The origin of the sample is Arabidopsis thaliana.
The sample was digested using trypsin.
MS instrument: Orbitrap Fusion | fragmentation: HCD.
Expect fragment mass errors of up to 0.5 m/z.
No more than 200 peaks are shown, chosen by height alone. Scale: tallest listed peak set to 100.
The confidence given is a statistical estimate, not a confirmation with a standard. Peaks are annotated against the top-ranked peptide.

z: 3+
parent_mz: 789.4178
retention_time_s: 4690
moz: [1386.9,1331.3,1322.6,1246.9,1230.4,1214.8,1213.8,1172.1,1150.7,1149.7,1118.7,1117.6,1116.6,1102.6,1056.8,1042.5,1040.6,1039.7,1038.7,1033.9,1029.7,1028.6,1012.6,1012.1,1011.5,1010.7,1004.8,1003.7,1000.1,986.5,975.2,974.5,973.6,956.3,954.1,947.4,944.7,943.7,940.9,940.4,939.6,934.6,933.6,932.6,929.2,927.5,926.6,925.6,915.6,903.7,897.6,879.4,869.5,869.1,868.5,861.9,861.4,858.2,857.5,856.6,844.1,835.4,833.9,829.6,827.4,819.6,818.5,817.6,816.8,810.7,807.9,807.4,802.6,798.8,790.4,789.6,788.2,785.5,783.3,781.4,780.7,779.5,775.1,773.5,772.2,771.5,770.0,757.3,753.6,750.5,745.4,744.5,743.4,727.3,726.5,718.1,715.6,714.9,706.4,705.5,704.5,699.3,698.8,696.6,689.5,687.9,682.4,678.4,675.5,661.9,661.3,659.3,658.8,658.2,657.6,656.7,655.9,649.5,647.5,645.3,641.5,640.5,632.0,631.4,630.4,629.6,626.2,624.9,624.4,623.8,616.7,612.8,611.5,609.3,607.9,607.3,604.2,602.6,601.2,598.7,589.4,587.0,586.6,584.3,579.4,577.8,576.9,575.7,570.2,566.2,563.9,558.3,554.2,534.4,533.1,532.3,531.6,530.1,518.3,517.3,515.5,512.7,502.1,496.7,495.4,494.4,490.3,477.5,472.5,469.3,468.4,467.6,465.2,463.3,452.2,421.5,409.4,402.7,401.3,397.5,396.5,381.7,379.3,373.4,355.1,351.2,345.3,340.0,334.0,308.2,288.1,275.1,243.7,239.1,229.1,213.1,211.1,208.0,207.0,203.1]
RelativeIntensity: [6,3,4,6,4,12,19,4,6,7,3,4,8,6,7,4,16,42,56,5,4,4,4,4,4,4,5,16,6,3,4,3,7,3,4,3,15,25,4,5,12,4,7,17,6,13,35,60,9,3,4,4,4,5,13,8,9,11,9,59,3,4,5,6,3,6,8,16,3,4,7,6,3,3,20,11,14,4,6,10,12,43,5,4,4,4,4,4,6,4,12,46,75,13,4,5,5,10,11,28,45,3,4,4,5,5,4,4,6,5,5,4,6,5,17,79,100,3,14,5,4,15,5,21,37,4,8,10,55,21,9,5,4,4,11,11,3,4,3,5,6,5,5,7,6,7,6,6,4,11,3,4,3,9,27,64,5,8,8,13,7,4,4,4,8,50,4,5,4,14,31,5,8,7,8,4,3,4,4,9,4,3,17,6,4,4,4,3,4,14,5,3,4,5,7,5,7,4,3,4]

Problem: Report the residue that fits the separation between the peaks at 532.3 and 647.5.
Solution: Spacing 115.2 -> aspartate (D), residue mass 115.0.

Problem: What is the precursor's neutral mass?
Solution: First m/z − 1.00728, then × 3: 2365.232 Da.

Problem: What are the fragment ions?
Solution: 532.3 (y4); 647.5 (y5); 704.5 (y6); 817.6 (y7); 932.6 (y8); 1003.7 (y9); 1116.6 (y10); 1213.8 (y11); 607.3 (y11++); 655.9 (y12++); 925.6 (y17++); 517.3 (b4); 630.4 (b5); 743.4 (b6); 856.6 (b7); 943.7 (b8); 1056.8 (b9); 626.2 (b11++); 1038.7 (b9-H2O); 915.6 (y8-NH3 or a8); 744.5 (b6 iso1); 818.5 (y7 iso1); 857.5 (b7 iso1); 933.6 (y8 iso1); 944.7 (b8 iso1); 1004.8 (y9 iso1); 1039.7 (b9-H2O iso1); 1117.6 (y10 iso1); 1214.8 (y11 iso1)

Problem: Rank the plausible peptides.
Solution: DYTHLLISIPPLADIGDPM(ox)LR [99%]

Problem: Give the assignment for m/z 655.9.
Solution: It is y12++ at m/z 655.9: the last 12 residues (PPLADIGDPMLR), charge 2+.